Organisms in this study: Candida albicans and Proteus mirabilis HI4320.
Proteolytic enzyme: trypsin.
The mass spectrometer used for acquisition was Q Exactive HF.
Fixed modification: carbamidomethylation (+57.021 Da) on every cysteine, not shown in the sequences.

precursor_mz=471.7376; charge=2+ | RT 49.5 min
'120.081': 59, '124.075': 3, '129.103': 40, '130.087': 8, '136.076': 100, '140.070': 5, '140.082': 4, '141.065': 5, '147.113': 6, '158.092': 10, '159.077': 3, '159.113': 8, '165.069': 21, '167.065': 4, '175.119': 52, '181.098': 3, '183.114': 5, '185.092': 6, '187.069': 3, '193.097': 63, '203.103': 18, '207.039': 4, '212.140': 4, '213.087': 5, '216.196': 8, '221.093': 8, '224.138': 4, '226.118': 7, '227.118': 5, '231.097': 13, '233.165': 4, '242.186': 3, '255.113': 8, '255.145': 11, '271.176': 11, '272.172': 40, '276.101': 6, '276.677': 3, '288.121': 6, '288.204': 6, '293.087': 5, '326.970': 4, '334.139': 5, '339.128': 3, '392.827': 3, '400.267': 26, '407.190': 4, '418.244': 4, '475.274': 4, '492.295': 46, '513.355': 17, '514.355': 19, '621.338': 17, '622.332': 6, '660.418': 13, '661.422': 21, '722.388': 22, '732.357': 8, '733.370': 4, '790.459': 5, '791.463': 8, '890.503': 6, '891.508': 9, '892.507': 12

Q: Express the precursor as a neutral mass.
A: By the relation M = (m/z − 1.00728) × 2, M is 941.461 Da.

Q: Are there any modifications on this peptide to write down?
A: The answer is no.

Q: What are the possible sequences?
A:
1) GYTEGFLR: secure

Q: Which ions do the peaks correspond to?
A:
mz,ion
120.081,immonium F
136.076,immonium Y
158.092,y_1-NH3
175.119,y_1
193.097,a_2
203.103,int(TE-CO)
213.087,int(TE-H2O)
221.093,b_2
231.097,int(TE)
271.176,y_2-NH3
288.121,int(TEG)
288.204,y_2
334.139,int(EGF)
418.244,y_3-NH3
492.295,y_4
621.338,y_5
722.388,y_6